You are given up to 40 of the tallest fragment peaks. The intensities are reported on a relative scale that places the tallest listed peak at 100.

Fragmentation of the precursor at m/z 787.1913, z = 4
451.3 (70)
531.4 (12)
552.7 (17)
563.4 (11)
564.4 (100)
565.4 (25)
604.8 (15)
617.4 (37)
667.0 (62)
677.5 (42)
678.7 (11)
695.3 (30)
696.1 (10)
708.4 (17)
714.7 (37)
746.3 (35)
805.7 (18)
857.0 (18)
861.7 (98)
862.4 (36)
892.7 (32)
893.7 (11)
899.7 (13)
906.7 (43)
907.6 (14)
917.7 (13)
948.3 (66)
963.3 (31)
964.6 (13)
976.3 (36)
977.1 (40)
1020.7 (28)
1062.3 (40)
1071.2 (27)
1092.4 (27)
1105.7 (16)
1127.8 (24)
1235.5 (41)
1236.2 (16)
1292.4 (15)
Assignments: y1 +K[+304.2054] 451.3, y2 +L 564.4, y3 +L 677.5, y4 +Q 805.7, y5 +S 892.7, b8++ 552.7, b9++ +E 617.4, b10++ +V 667.0, b14++ 857.0, b15++ +V 906.7, b16++ +L 963.3, b17++ +D 1020.7, b18++ +T 1071.2, b19++ +L 1127.8, b21++ +SQ 1235.5, b18-H2O++ 1062.3, y2 13C 565.4, y3 13C 678.7, y5 13C 893.7
Leading candidate: [+304.2054]-ATGRDEGLEVGPPEVLDTLSQLLK[+304.2054]
Chance of being right: 99%
Modified residues: an iTRAQ 8-plex tag on the N-terminus and an iTRAQ 8-plex tag on K24
Elemental formula: C124[13C]14H233N35[15N]2O45
Theoretical neutral mass: 3144.7492 Da
Mass error: -4.2 ppm
Bonds covered: 13 of 23
From protein: Unconventional myosin-IXb (Myo9b, Q63358)
Residues: 420-443
Precursor neutral mass: 3144.736 Da

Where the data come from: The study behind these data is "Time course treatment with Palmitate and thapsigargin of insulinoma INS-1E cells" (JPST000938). The specimen is from Rattus rattus. Peptides were generated by digestion with trypsin. Measured on LTQ Orbitrap Velos (CID). Fragments were measured at unit resolution, so match them within 0.5 m/z.